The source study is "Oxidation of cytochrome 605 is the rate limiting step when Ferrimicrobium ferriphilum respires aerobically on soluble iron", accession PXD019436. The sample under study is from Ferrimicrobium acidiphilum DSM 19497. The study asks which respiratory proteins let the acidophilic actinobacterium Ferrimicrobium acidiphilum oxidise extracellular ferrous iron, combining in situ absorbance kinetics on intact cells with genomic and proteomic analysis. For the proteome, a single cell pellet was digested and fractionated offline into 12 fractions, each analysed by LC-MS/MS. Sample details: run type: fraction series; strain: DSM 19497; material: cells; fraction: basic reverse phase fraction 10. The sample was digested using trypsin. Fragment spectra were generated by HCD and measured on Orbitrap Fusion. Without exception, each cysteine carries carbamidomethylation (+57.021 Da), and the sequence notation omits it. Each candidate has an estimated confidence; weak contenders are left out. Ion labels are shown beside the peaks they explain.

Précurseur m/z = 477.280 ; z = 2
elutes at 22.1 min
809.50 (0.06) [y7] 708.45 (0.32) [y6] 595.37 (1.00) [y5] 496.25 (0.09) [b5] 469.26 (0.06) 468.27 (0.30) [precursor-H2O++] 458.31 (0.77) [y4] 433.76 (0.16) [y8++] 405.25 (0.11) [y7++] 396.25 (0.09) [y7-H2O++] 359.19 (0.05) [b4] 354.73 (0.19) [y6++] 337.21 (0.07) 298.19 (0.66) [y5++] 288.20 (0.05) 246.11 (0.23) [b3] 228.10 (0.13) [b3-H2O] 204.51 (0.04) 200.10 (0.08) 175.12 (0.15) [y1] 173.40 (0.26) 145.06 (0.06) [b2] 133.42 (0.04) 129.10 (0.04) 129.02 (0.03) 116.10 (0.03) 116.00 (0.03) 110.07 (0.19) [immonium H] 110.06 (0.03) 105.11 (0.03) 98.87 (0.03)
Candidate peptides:
1. SGTLHGLLR (prob. 99%)
Calculated mass: 952.5454 Da
Bond coverage: 6 of 8
Source protein: Threonine--tRNA ligase (thrZ, A0A0D8FXE8)
Position in protein: 368-376
Protein's organism: Ferrimicrobium acidiphilum
Precursor neutral mass: 952.545 Da